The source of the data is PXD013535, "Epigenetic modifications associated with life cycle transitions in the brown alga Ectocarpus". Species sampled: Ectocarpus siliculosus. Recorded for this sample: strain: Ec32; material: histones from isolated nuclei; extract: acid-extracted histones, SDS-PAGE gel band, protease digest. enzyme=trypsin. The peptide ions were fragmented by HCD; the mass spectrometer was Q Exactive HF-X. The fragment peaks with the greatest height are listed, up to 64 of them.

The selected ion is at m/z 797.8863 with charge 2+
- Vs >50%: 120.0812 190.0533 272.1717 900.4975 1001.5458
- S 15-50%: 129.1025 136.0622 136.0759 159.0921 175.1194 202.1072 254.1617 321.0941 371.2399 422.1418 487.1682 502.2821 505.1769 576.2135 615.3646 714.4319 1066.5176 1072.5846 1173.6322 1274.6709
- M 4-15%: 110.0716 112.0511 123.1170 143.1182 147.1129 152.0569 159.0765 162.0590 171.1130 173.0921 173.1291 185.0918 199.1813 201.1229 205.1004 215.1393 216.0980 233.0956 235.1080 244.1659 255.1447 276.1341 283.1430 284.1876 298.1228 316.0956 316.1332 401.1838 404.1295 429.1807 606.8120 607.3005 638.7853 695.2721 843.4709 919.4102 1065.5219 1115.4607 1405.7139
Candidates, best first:
1) [+42.0106]-M[+15.9949]MTTATGEVIMVPR - 0.99
Calculated mass: 1593.7565 Da
Precursor mass error: +1.0 ppm
Taxon: Ectocarpus siliculosus
Order taken from the database: none
Explained peaks: 159.0765 = internal-TG, 162.0590 = a1, 173.0921 = internal-TA, 175.1194 = y1, 190.0533 = b1, 205.1004 = internal-MT-CO, 233.0956 = internal-MT, 254.1617 = y2-H2O, 255.1447 = y2-NH3, 272.1717 = y2, 321.0941 = b2, 371.2399 = y3, 404.1295 = b3-H2O, 422.1418 = b3, 502.2821 = y4, 505.1769 = b4-H2O, 576.2135 = b5-H2O, 615.3646 = y5, 695.2721 = b6, 714.4319 = y6, 843.4709 = y7, 900.4975 = y8, 1001.5458 = y9, 1072.5846 = y10, 1173.6322 = y11, 1274.6709 = y12, 1405.7139 = y13